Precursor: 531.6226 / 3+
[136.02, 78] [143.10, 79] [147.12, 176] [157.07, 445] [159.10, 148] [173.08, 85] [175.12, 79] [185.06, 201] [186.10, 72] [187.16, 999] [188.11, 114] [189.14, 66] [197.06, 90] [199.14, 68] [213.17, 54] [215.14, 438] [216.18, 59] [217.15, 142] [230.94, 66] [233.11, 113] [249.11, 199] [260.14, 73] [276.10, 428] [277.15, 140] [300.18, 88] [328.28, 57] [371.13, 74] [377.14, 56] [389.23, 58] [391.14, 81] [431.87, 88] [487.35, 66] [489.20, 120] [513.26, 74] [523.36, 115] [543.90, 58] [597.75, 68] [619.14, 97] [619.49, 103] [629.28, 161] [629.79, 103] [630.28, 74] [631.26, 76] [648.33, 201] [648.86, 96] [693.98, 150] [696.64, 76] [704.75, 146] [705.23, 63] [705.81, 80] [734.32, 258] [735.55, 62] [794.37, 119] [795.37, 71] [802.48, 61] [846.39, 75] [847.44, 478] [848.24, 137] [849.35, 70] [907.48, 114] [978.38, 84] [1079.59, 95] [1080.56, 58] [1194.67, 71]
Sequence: ALLTDTALENFKEK (0.99)
Mods: none
Molecular formula: C71H117N17O24
Bond coverage: 8 of 13
From protein: Mediator of RNA polymerase II transcription subunit 32 (MED32, Q84VW5)
Organism: Arabidopsis thaliana
Precursor neutral mass: 1591.846 Da
Residues whose order the peaks leave open: A1-L2, L3-T4, E9-K12
Peak annotations: [(147.12, "y1"), (157.07, "a2"), (185.06, "b2"), (276.10, "y2"), (391.14, "b8-H2O^2"), (597.75, "y10^2"), (648.33, "y11^2 or y5-NH3"), (704.75, "y12^2"), (794.37, "y6"), (795.37, "y6 isotope"), (907.48, "y7"), (978.38, "y8"), (1079.59, "y9"), (1080.56, "y9 isotope"), (1194.67, "y10")]

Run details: Organism of origin: Arabidopsis thaliana. Recorded for this sample: material: seedlings (2-week-old); extract: anti-GFP immunoprecipitate. The digesting enzyme was trypsin. Analysis was carried out on Orbitrap Fusion. Low-resolution MS/MS; allow 0.5 m/z on fragment masses.